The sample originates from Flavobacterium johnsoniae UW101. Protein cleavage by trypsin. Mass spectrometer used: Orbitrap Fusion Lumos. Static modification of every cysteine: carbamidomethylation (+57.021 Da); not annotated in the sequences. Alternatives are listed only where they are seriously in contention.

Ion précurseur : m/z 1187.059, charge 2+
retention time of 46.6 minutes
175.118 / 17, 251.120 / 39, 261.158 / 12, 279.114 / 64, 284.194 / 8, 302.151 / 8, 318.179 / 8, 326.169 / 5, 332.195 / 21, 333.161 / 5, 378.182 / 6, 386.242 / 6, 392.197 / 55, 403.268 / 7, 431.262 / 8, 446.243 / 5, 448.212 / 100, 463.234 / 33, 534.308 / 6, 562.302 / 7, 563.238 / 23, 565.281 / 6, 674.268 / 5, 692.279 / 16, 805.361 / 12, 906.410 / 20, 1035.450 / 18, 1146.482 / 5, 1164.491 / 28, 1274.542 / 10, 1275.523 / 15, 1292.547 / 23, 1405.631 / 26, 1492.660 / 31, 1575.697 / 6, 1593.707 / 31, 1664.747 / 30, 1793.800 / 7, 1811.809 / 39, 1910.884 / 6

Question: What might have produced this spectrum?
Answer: MFLAVFATSLQEETLEDGSER (prob. 0.99)

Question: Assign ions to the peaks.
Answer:
y1	175.118
y4	448.212
y5	563.238
y6	692.279
y7	805.361
y8	906.410
y9	1035.450
y10	1164.491
y11	1292.547
y12	1405.631
y13	1492.660
y14	1593.707
y15	1664.747
y16	1811.809
y17	1910.884
b2	279.114
b3	392.197
b4	463.234
b5	562.302
y6-18	674.268
y10-18	1146.482
y11-18	1274.542
y11-17	1275.523
y14-18	1575.697
y16-18	1793.800
a2	251.120
a5	534.308
internal-FL	261.158
internal-LAV	284.194
internal-AVF	318.179
internal-FLA	332.195
internal-FLAV	431.262